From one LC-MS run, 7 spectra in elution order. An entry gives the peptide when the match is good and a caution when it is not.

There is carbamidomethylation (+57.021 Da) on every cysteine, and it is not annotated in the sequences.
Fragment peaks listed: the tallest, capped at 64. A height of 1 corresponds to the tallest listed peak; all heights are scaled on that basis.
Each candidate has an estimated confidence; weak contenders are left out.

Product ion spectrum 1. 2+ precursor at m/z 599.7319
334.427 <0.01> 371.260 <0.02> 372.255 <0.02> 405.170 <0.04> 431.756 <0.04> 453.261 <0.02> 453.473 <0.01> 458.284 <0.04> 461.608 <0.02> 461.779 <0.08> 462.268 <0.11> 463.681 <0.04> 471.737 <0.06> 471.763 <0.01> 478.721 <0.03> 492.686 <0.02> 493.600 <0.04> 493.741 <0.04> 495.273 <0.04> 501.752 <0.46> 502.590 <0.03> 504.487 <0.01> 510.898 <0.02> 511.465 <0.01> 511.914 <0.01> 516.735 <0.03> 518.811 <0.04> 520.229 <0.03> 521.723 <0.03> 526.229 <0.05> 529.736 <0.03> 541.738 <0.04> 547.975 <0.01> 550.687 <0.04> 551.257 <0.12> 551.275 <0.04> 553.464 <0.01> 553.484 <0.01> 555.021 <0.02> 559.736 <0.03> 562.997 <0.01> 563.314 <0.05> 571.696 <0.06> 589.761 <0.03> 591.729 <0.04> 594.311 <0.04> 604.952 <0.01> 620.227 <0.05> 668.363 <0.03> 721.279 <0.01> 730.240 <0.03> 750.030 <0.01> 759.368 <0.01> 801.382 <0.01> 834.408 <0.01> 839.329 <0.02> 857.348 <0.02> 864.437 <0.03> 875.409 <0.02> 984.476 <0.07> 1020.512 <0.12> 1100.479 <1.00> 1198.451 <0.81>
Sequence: not identified

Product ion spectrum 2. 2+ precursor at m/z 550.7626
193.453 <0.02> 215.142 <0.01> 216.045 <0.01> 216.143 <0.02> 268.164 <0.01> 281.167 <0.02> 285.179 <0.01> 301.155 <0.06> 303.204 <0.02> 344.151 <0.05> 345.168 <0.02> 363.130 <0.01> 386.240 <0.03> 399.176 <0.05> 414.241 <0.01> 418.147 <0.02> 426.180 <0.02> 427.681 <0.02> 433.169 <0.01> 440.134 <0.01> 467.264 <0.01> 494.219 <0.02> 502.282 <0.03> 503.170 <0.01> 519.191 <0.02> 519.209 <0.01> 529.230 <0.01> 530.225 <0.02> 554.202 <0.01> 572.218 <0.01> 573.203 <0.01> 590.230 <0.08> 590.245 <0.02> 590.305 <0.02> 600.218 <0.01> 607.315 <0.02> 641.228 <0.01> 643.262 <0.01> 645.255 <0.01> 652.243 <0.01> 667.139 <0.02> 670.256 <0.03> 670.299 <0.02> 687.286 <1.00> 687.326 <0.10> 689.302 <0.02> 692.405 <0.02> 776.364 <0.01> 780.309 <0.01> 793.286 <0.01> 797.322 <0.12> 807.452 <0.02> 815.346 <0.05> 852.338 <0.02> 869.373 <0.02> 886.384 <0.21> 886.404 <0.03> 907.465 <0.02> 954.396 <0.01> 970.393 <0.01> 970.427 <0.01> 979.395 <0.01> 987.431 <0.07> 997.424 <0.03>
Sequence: no reliable match

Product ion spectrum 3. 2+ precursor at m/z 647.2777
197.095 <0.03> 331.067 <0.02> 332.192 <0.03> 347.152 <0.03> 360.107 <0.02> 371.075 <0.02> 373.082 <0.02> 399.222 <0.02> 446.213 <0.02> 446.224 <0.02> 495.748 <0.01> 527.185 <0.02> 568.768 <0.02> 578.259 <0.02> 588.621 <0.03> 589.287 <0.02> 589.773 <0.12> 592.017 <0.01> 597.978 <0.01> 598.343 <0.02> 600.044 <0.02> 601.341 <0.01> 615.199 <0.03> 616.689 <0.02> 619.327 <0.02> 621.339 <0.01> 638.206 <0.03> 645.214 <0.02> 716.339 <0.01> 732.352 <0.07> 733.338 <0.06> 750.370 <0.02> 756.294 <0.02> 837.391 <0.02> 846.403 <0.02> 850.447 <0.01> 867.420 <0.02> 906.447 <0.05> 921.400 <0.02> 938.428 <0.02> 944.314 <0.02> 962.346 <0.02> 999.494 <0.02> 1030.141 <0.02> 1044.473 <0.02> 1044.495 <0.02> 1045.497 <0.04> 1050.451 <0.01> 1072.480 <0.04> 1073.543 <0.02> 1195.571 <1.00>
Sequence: unassigned

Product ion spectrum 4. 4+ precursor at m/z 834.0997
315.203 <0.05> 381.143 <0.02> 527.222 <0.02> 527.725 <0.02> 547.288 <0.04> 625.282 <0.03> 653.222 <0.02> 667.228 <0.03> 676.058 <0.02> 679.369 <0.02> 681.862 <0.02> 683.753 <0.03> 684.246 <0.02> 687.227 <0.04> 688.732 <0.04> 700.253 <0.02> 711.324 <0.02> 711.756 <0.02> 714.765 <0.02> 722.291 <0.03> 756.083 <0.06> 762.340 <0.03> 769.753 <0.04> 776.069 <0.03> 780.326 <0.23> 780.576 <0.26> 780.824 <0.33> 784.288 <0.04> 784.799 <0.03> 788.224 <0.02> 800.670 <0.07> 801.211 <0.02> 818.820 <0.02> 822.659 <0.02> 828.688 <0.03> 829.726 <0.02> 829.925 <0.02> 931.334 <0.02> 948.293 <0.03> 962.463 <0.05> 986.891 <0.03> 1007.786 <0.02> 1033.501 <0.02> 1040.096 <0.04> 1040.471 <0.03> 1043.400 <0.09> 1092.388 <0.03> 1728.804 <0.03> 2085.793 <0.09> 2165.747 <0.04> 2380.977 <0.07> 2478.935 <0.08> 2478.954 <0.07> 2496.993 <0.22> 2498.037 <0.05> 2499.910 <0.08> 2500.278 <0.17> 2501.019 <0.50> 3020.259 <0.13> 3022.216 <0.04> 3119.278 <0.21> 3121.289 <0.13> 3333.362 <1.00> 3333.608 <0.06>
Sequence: no peptide assigned

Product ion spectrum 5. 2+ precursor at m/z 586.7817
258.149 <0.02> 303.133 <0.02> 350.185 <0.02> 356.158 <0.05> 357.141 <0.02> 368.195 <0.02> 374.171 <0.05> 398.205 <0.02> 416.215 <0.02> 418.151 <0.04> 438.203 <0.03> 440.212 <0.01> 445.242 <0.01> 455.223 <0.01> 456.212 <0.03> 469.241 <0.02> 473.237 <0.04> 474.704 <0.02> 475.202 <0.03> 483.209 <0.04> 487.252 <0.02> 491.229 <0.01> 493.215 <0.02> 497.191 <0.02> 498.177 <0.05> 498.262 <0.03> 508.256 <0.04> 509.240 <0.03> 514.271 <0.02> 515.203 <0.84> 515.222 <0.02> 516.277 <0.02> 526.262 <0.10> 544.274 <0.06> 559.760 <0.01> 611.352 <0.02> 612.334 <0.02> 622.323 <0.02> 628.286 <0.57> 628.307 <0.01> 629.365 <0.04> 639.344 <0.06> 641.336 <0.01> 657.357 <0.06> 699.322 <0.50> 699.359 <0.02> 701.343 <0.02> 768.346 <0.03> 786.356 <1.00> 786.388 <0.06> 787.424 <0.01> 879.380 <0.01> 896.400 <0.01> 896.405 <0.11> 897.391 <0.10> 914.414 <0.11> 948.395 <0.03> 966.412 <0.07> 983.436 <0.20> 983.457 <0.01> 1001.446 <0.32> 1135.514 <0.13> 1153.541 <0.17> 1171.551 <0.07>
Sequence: unidentified

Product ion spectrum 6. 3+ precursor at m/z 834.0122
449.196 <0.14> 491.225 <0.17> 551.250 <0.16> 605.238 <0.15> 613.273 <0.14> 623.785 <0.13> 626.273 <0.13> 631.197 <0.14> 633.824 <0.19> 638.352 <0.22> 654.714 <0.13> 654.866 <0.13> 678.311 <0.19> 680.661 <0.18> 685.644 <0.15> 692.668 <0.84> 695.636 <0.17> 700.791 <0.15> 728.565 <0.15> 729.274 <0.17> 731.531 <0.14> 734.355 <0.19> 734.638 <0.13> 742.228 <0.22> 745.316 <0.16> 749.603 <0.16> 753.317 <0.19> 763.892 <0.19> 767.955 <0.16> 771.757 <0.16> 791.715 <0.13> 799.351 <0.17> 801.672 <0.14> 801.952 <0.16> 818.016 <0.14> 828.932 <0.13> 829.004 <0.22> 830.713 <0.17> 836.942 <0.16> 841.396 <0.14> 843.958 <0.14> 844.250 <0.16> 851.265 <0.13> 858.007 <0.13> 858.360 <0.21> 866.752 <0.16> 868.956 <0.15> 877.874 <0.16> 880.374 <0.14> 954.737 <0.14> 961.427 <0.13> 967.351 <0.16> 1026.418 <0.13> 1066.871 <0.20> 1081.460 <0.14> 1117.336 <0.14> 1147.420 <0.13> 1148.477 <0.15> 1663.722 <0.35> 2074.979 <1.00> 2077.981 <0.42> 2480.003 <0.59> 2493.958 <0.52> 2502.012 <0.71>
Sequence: no confident match

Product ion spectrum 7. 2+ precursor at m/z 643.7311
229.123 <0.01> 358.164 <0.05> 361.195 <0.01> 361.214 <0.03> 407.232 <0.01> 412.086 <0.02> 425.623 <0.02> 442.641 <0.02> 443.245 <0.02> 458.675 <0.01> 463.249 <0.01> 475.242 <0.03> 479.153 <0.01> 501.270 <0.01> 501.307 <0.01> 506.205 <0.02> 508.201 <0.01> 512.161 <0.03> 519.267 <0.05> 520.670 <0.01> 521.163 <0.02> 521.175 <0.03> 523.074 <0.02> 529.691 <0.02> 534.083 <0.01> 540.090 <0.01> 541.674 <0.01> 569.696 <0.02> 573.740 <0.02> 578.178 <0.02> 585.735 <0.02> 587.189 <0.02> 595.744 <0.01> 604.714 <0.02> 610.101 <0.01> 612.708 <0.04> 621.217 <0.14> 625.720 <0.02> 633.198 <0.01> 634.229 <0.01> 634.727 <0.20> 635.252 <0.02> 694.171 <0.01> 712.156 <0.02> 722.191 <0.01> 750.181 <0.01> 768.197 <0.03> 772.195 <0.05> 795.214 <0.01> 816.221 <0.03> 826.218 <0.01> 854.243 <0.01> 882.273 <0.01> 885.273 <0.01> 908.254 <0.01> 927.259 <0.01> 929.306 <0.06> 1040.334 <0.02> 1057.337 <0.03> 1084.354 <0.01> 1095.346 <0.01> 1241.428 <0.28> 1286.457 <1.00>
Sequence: no reliable match

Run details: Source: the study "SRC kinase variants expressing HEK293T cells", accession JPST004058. Material from Homo sapiens was analysed. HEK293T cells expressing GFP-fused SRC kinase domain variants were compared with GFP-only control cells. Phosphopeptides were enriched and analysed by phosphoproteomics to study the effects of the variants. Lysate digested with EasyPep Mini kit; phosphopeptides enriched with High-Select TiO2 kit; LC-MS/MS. Conditions of this sample: strain: HEK293T; material: cell lysate; extract: TiO2 phosphopeptide enrichment. The protease here was trypsin.